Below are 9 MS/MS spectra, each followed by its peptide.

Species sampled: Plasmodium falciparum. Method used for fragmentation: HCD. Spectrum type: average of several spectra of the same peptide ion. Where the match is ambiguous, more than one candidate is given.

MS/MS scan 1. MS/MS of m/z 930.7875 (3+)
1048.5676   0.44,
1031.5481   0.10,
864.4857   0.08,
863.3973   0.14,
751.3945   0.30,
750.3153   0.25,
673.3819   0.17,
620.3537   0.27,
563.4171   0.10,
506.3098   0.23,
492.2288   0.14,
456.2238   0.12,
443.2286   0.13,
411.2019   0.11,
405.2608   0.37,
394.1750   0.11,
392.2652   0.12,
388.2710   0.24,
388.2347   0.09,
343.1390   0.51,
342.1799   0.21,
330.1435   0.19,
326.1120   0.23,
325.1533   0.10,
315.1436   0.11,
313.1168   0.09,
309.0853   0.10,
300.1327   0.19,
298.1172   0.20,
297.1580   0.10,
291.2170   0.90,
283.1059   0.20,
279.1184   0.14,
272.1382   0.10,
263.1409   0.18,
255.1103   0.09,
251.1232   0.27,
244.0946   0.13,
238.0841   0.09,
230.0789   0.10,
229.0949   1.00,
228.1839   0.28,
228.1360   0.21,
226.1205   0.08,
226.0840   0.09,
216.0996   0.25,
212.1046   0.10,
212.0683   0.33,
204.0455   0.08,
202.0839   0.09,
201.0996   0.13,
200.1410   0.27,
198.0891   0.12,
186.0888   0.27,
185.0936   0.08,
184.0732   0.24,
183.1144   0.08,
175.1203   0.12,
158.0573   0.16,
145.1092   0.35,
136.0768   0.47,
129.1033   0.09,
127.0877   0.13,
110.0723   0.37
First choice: (+144.10)-TMDEEIVDQGS(+79.97)VVENVEEK(+144.10)K(+144.10)
Conf.: fairly confident, 90%
Modified residues: an iTRAQ 4-plex tag on the N-terminus, phosphorylation on S11, an iTRAQ 4-plex tag on K19 and an iTRAQ 4-plex tag on K20 | Monoisotopic mass: 2789.3407 Da | Intensity explained: 14%
Ion assignments: 291.22 is y1, 145.11 is cleaved tag, 750.32 is b5, 492.23 is b3, 863.40 is b6, 563.42 is y2

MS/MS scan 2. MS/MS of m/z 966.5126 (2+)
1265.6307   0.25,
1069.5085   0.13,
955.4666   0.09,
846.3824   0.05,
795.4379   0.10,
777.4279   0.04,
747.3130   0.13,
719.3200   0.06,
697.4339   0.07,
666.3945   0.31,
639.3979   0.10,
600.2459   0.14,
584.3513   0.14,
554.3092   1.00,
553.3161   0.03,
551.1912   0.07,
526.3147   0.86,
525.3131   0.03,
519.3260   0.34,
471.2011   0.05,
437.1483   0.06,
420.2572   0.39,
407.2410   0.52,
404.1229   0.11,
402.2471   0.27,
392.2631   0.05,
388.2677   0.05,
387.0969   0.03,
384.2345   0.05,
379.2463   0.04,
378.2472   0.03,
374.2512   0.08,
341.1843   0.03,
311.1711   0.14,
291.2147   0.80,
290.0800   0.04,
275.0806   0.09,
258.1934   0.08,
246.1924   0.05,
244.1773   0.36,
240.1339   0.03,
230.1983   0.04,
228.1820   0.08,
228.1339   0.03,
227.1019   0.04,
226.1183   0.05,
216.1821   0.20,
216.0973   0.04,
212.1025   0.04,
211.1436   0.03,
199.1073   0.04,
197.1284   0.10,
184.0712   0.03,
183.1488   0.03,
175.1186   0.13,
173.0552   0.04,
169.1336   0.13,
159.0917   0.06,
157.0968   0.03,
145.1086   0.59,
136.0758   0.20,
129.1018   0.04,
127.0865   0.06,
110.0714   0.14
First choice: (+144.10)-VYFLPVNC(+57.02)EFVEK(+144.10)
Conf.: confident, 99%
Modified residues: an iTRAQ 4-plex tag on the N-terminus, carbamidomethylation on C8 and an iTRAQ 4-plex tag on K13 | Monoisotopic mass: 1931.0106 Da | Intensity explained: 80%
Ion assignments: 554.31 is b3, 526.31 is a3, 291.21 is y1, 145.11 is cleaved tag, 407.24 is b2, 420.26 is y2, 244.18 is b1, 519.33 is y3, 666.39 is y4, 402.25 is y2-H2O, 1265.63 is y9, 216.18 is a1, 136.08 is imm. Y, 311.17 is PVN internal, 600.25 is PVNC(+57.02)E internal, 169.13 is PV-CO internal, 747.31 is PVNC(+57.02)EF internal, 1069.51 is y7, 404.12 is NC(+57.02)E internal, 197.13 is PV internal, 795.44 is y5, 955.47 is y6, 275.08 is NC(+57.02) internal, 551.19 is NC(+57.02)EF internal, 437.15 is C(+57.02)EF internal, 471.20 is PVNC(+57.02) internal, 290.08 is C(+57.02)E internal, 379.25 is a2, 777.43 is y5-H2O, 183.15 is LP-CO internal, 211.14 is LP internal

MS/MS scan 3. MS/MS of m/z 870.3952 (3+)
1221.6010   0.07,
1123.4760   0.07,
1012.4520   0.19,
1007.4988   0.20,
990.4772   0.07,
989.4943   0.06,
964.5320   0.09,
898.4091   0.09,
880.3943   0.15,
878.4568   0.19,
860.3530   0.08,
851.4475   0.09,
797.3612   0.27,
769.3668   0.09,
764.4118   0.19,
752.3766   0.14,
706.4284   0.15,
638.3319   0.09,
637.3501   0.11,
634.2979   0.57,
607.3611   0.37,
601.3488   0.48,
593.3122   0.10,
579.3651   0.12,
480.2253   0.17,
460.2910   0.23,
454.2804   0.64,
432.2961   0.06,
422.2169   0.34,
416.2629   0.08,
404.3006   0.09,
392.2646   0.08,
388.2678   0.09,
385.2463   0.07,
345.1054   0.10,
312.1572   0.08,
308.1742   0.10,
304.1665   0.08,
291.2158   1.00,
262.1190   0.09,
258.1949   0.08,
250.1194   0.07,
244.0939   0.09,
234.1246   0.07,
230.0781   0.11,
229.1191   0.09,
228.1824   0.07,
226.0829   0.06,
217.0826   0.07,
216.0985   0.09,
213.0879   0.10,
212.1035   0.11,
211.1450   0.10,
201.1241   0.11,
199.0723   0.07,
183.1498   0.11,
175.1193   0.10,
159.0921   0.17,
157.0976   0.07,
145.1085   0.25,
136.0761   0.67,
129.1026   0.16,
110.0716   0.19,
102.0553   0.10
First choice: (+144.10)-YNPDYTNFNDDVENYFYK(+144.10)
Conf.: confident, 99%
Modified residues: an iTRAQ 4-plex tag on the N-terminus and an iTRAQ 4-plex tag on K18 | Monoisotopic mass: 2608.1638 Da | Intensity explained: 65%
Ion assignments: 291.22 is y1, 136.08 is imm. Y, 454.28 is y2, 634.30 is b4, 601.35 is y3, 422.22 is b2, 797.36 is b5, 145.11 is cleaved tag, 1007.50 is y6, 1012.45 is b7, 764.41 is y4, 878.46 is y5, 880.39 is b6-H2O, 230.08 is ND internal, 212.10 is NP internal, 201.12 is VE-CO internal, 308.17 is b1, 102.06 is imm. E, 345.11 is NDD internal, 213.09 is PD internal, 229.12 is VE internal, 898.41 is b6, 244.09 is EN internal, 262.12 is NF internal, 216.10 is TN internal, 769.37 is a5, 990.48 is y6-NH3, 1221.60 is y8, 234.12 is NF-CO internal, 226.08 is EN-H2O internal, 989.49 is y6-H2O

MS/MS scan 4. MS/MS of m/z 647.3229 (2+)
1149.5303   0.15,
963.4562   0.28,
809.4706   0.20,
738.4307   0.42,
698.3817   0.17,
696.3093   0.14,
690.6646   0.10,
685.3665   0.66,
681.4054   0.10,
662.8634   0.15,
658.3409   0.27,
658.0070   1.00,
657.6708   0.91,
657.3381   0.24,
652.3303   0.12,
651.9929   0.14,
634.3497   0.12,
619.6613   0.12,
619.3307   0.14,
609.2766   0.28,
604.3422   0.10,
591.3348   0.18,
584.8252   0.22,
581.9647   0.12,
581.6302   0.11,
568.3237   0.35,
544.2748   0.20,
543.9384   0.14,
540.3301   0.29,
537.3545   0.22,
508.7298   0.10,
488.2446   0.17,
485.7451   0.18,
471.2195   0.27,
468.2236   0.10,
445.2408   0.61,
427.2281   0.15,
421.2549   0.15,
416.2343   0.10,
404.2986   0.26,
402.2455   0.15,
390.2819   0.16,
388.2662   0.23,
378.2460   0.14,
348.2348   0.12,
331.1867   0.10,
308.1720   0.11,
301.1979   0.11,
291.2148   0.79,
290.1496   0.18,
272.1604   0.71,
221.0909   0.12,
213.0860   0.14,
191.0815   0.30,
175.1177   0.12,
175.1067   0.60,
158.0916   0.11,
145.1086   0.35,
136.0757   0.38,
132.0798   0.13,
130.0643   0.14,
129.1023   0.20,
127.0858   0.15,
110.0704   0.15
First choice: (+144.10)-WYDSIYFR
Conf.: fairly confident, 90%
Modified residues: an iTRAQ 4-plex tag on the N-terminus | Monoisotopic mass: 1292.6312 Da | Intensity explained: 16%
Ion assignments: 685.37 is y5, 136.08 is imm. Y, 145.11 is cleaved tag, 963.46 is y7, 609.28 is b3, 696.31 is b4, 175.12 is y1, 158.09 is y1-NH3, 468.22 is y3-NH3, 331.19 is b1

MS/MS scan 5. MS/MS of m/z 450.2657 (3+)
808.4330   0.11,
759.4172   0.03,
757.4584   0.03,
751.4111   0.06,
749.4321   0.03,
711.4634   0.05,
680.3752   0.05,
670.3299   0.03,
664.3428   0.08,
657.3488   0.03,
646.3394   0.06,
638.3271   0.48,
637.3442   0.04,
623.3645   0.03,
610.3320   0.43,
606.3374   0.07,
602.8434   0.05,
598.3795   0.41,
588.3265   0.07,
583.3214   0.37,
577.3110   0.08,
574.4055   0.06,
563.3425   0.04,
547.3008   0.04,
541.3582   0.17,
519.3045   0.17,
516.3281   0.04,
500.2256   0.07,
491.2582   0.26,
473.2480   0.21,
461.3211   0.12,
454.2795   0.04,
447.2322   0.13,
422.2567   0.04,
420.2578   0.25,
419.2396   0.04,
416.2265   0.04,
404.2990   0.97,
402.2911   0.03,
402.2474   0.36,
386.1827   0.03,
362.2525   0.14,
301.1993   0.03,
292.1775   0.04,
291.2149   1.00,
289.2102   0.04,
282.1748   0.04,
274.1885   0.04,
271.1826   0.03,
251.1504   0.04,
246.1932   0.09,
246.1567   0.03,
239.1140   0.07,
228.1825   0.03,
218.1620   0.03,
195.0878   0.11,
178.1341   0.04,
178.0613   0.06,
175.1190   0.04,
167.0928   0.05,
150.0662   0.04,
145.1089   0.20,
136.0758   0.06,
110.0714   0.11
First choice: (+144.10)-TSTGFIGHLK(+144.10)
Conf.: confident, 99%
Modified residues: an iTRAQ 4-plex tag on the N-terminus and an iTRAQ 4-plex tag on K10 | Monoisotopic mass: 1347.7754 Da | Intensity explained: 60%
Ion assignments: 291.21 is y1, 404.30 is y2, 638.33 is b5, 610.33 is a5, 598.38 is y4, 491.26 is b4, 473.25 is b8++, 145.11 is cleaved tag, 541.36 is y3, 110.07 is imm. H, 808.43 is b7, 195.09 is GH internal, 751.41 is b6, 711.46 is y5, 167.09 is GH-CO internal, 274.19 is y1-NH3, 251.15 is HL internal, 416.23 is b3-H2O, 218.16 is a1, 246.16 is b1, 271.18 is y3++

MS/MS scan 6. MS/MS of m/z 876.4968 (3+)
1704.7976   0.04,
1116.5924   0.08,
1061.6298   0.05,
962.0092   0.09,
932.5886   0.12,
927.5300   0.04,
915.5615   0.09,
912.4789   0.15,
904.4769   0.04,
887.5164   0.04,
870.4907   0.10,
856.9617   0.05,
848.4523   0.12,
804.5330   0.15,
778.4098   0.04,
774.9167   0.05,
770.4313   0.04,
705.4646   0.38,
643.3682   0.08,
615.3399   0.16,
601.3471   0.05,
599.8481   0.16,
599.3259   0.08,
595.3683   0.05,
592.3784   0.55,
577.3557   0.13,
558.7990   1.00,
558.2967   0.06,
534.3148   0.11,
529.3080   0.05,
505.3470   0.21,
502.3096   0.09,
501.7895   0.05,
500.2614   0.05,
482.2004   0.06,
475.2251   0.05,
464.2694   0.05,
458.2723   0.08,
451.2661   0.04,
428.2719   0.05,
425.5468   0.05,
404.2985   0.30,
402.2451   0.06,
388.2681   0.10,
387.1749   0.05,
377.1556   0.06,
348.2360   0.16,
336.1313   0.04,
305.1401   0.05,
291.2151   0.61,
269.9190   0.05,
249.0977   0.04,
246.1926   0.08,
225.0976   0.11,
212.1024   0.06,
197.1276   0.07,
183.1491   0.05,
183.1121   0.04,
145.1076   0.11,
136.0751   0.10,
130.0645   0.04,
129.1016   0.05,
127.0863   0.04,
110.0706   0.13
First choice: (+144.10)-YRPNVLNDIISHEQVISTIK(+144.10)
Conf.: confident, 99%
Modified residues: an iTRAQ 4-plex tag on the N-terminus and an iTRAQ 4-plex tag on K20 | Monoisotopic mass: 2626.4686 Da | Intensity explained: 71%
Ion assignments: 558.80 is b8++, 291.22 is y1, 592.38 is y4, 705.46 is y5, 404.30 is y2, 505.35 is y3, 615.34 is b9++, 599.85 is y9++, 804.53 is y6, 912.48 is b14++, 110.07 is imm. H, 848.45 is b13++, 932.59 is y7, 225.10 is SH internal, 145.11 is cleaved tag, 870.49 is p-H2O+++, 136.08 is imm. Y, 962.01 is b15++, 915.56 is y7-NH3, 643.37 is y10++, 1116.59 is b8, 212.10 is PN internal, 482.20 is SHEQ internal, 1061.63 is y8, 464.27 is b2, 774.92 is b12-H2O++, 887.52 is b6, 927.53 is y15++, 451.27 is IISH internal

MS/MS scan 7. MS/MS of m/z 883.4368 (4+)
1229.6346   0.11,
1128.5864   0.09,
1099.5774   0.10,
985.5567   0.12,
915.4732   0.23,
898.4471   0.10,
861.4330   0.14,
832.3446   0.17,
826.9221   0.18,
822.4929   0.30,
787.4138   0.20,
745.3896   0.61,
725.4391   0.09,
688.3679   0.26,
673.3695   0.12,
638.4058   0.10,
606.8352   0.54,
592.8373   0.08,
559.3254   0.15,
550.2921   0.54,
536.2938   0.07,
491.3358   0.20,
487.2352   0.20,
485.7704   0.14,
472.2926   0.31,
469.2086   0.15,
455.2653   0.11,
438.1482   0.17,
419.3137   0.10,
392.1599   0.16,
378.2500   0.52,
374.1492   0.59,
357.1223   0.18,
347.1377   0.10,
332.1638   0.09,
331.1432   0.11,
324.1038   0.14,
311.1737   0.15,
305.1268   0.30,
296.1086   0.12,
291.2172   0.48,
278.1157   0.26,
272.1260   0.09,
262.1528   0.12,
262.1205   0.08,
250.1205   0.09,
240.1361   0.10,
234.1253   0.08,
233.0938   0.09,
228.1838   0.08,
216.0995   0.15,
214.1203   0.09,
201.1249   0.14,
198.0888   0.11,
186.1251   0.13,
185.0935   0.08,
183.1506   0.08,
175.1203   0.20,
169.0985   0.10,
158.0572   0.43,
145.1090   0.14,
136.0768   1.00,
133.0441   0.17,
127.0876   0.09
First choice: (+144.10)-YNK(+144.10)FEELYNYC(+57.02)YNVLTNVQNNSPLSR
Conf.: confident, 99%
Modified residues: an iTRAQ 4-plex tag on the N-terminus, an iTRAQ 4-plex tag on K3 and carbamidomethylation on C11 | Monoisotopic mass: 3529.7180 Da | Intensity explained: 55%
Ion assignments: 136.08 is imm. Y, 745.39 is b9++, 606.84 is b7++, 550.29 is b6++, 472.29 is y4, 278.12 is YN internal, 688.37 is b8++, 915.47 is y8, 175.12 is y1, 787.41 is y7, 826.92 is b10++, 438.15 is NYC(+57.02) internal, 133.04 is imm. C(cam), 216.10 is TN internal, 559.33 is y5, 145.11 is cleaved tag, 324.10 is YC(+57.02) internal, 485.77 is b5++, 201.12 is LS internal, 186.13 is NV-CO internal, 262.15 is y2, 296.11 is YC(+57.02)-CO internal, 673.37 is y6, 1229.63 is y11, 455.27 is y4-NH3, 198.09 is TN-H2O internal, 1099.58 is b6, 898.45 is y8-NH3, 250.12 is YN-CO internal, 214.12 is NV internal, 1128.59 is y10, 185.09 is SP internal

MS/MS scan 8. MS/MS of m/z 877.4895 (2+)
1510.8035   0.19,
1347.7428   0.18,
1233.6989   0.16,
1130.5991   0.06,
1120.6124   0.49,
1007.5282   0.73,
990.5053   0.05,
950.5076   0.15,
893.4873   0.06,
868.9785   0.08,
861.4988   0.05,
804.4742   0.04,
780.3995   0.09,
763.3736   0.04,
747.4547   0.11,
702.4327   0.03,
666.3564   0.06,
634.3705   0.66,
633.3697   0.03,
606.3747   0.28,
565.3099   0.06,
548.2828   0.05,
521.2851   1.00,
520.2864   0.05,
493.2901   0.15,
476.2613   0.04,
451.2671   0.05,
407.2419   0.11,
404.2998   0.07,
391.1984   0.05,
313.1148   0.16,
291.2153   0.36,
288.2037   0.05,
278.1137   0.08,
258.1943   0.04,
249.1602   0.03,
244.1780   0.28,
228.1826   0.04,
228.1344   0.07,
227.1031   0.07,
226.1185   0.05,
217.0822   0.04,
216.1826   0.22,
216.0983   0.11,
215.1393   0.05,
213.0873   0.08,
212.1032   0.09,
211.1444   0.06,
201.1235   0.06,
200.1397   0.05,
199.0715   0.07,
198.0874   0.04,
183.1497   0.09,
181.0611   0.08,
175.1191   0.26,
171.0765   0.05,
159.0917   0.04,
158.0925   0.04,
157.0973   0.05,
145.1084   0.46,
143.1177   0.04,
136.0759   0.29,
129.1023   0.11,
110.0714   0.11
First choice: (+144.10)-VYNLLGGLNTNYIR
Conf.: confident, 99%
Modified residues: an iTRAQ 4-plex tag on the N-terminus | Monoisotopic mass: 1752.9645 Da | Intensity explained: 77%
Ion assignments: 521.29 is b3, 1007.53 is y9, 634.37 is b4, 1120.61 is y10, 145.11 is cleaved tag, 136.08 is imm. Y, 244.18 is b1, 606.37 is a4, 175.12 is y1, 216.18 is a1, 1510.80 is y13, 1347.74 is y12, 1233.70 is y11, 950.51 is y8, 493.29 is a3, 407.24 is b2, 747.45 is b5, 216.10 is NT internal, 780.40 is y6, 278.11 is YN internal, 868.98 is p-NH3++, 228.13 is NL internal, 666.36 is y5, 565.31 is y4, 893.49 is y7, 990.51 is y9-NH3, 548.28 is y4-NH3, 288.20 is y2, 391.20 is YNL internal, 451.27 is y3, 200.14 is NL-CO internal, 861.50 is b7, 804.47 is b6, 198.09 is NT-H2O internal, 763.37 is y6-NH3, 158.09 is y1-NH3

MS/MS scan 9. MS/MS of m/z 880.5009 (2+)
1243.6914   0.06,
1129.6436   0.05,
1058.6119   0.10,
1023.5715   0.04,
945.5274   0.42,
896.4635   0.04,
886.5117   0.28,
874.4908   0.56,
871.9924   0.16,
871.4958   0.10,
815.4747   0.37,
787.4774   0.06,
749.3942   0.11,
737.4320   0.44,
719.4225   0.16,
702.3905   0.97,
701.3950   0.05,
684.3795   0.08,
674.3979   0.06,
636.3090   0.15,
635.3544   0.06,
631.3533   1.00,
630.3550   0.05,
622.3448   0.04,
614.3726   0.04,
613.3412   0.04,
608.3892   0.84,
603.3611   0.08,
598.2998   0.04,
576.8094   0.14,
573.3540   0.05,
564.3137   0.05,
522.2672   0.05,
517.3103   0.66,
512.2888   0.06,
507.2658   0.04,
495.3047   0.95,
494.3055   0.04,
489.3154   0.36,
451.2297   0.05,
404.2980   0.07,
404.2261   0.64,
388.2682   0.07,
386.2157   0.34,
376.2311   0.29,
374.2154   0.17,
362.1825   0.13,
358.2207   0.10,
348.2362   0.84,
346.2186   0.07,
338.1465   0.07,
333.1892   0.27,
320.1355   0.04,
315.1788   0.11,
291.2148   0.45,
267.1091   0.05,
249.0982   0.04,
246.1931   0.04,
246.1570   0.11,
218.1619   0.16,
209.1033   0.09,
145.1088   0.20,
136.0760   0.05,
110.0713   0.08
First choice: (+144.10)-TSAINALAHELFGK(+144.10)
Conf.: confident, 99%
Modified residues: an iTRAQ 4-plex tag on the N-terminus and an iTRAQ 4-plex tag on K14 | Monoisotopic mass: 1758.9872 Da | Intensity explained: 89%
Ion assignments: 631.35 is b5, 702.39 is b6, 495.30 is y3, 608.39 is y4, 348.24 is y2, 517.31 is b4, 404.23 is b3, 874.49 is y6, 291.21 is y1, 737.43 is y5, 945.53 is y7, 815.47 is b7, 489.32 is a4, 386.22 is b3-H2O, 376.23 is a3, 886.51 is b8, 333.19 is b2, 145.11 is cleaved tag, 871.99 is p-NH3++, 719.42 is y5-H2O, 218.16 is a1, 576.81 is b10++, 246.16 is b1, 315.18 is b2-H2O, 871.50 is p-H2O++, 1058.61 is y8, 209.10 is AH internal, 603.36 is a5, 110.07 is imm. H, 684.38 is b6-H2O, 338.15 is AHE internal, 674.40 is a6, 787.48 is a7, 1243.69 is y10, 512.29 is b9++, 267.11 is HE internal, 1129.64 is y9, 451.23 is LAHE internal, 320.14 is AHE-H2O internal, 613.34 is b5-H2O, 249.10 is HE-H2O internal, 1023.57 is b9, 622.34 is y10++